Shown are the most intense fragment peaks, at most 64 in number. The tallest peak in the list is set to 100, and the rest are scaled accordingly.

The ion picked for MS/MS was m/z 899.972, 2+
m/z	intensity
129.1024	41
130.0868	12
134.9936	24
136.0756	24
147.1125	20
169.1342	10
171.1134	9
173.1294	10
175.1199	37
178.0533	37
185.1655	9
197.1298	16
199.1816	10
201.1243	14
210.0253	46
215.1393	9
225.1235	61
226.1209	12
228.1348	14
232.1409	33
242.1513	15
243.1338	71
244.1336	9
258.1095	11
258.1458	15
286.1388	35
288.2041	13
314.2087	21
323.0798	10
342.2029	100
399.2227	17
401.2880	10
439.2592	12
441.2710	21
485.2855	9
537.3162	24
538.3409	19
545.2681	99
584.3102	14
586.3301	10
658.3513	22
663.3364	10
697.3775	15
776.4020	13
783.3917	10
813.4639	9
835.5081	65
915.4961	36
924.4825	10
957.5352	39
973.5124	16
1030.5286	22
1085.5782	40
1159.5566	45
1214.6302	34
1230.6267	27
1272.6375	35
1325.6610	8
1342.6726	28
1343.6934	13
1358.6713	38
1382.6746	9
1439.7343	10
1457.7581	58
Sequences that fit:
1. GDILQLEDGTVIPTDGR (confidence 90%)
Mods: none
Chemical formula: C76H127N21O29
Monoisotopic mass: 1797.9109 Da
Bond coverage: 10 of 16
Source protein: Plasma membrane ATPase 1 (PMA1, P05030)
Taxon: Saccharomyces cerevisiae
Precursor neutral mass: 1797.929 Da
Residues whose order the peaks leave open: G1-I3, G9-V11, P13-D15
Annotation: 175.1199 = y1, 232.1409 = y2, 545.2681 = y5, 658.3513 = y6, 915.4961 = y9, 1030.5286 = y10, 1159.5566 = y11, 1272.6375 = y12, 286.1388 = b3, 399.2227 = b4, 1382.6746 = y13-H2O, 258.1458 = a3, 314.2087 = int. TVI, 342.2029 = int. DIL

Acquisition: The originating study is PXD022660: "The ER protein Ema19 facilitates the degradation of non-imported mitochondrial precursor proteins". Species in the dataset: Chlamydomonas reinhardtii and Saccharomyces cerevisiae. The sample: material: cell lysate; medium: full medium with 2% glucose; extract: GFP-Trap co-immunoprecipitation, on-bead tryptic digest. Protease used: trypsin. The experiment used Q Exactive HF as its mass spectrometer. Peaks come from MaxQuant's processed lists, in which most multiply charged fragments are given as 1+.